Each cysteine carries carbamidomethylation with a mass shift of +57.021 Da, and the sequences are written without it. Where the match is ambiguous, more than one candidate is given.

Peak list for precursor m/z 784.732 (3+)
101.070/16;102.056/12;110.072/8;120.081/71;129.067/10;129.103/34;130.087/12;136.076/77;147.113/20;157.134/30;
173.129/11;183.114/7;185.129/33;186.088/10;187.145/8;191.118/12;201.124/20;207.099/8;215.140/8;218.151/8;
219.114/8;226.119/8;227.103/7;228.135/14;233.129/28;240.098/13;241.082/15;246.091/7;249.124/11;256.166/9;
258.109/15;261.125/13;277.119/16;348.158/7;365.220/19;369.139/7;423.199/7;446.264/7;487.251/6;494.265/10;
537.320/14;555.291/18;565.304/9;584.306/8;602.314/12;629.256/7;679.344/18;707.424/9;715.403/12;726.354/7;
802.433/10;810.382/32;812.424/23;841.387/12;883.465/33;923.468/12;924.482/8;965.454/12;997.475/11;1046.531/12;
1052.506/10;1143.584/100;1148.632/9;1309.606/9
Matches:
#1 DKGSTILSLQEQEIMNAEFAK (0.99)
Modifications: none; Formula: C101H166N26O36S; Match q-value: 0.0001; Protein match: C4-dicarboxylate anaerobic carrier (HMPREF9195_01153, A0AA87NS42); Location: 212-232; Precursor neutral mass: 2351.174 Da
Identified fragments:
- 101.070: immonium Q
- 102.056: immonium E
- 120.081: immonium F
- 129.103: y1-H2O
- 130.087: y1-NH3
- 147.113: y1
- 183.114: y3 2+
- 201.124: y2-NH3
- 218.151: y2
- 226.119: b2-H2O
- 227.103: b2-NH3
- 348.158: int. AEF
- 365.220: y3
- 494.265: y4
- 565.304: y5
- 584.306: b6-H2O
- 602.314: b6
- 679.344: y6
- 715.403: b7
- 802.433: b8
- 810.382: y7
- 923.468: y8
- 1046.531: y19-NH3 2+
- 1052.506: y9
- 1309.606: y11
Probably co-isolated: LAFEEGVDSYVPYAGSLHDGVK [z=3] - b2 185.129, y5 555.291, y8 812.424, y9 883.465, y11 1143.584

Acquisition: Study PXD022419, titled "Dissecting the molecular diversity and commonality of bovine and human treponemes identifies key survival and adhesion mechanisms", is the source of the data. Recorded for this sample: organism: Treponema sp. T19; material: cell pellet. enzyme=trypsin. Tandem mass spectra were obtained on Q Exactive.